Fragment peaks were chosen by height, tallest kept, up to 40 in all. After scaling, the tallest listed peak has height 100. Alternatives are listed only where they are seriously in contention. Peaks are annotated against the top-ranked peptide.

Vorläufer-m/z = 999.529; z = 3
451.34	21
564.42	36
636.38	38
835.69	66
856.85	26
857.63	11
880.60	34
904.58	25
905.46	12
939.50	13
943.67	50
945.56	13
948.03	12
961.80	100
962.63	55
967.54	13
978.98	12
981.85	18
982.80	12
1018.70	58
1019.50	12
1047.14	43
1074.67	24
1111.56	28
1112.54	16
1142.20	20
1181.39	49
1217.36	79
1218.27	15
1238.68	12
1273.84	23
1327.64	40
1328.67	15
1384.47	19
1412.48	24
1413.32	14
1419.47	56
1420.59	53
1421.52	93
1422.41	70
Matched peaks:
y1 +K[TMTpro]	451.34
y2 +L	564.42
y5 +PQD	904.58
y7 +LG	1074.67
y9^2 +K[TMTpro]Y	835.69
y11^2 +TD	943.67
y16^2	1181.39
y17^2 +D	1238.68
b3 +[TMTpro]-SED	636.38
b6 +AMT	939.50
b8 +GD	1111.56
b10 +TD	1327.64
b11^2 +K[TMTpro]	880.60
b13^2 +YL	1018.70
b14^2 +G	1047.14
b17^2 +PQD	1217.36
b18^2 +L	1273.84
y6 or b12^2	961.80
y5 iso1	905.46
b8 iso1	1112.54
b10 iso1	1328.67
Rank 1: [TMTpro]-SEDAMTGDTDK[TMTpro]YLGPQDLK[TMTpro] (confidence 99%)
Intensity explained: 59% | Backbone bonds with an ion: 11 of 18 | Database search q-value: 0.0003 | Precursor neutral mass: 2995.565 Da

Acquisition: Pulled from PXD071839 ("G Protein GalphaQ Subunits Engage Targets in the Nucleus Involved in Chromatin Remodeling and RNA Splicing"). The sample material stems from Homo sapiens. Proximity labeling screen to identify signaling partners of the G protein alpha subunit Galphaq in HEK293A cells using TurboID fused to wild-type or constitutively active (Q209L) Galphaq, with a plasma membrane-targeted TurboID-CaaX as a non-specific control, each in triplicate. Biotinylated proteins were captured by streptavidin and quantified by TMT10plex multiplexed LC-MS/MS. Sample details: strain: HEK293A; material: cells; extract: streptavidin pulldown of biotinylated proteins; multiplexed conditions: Galphaq(Q209L)-TurboID, Galphaq(wild type)-TurboID, TurboID-CaaX control. Peptides were generated by digestion with trypsin. Instrument = Orbitrap Fusion; fragmentation = CID. MS2 resolution: low (0.5 m/z tolerance).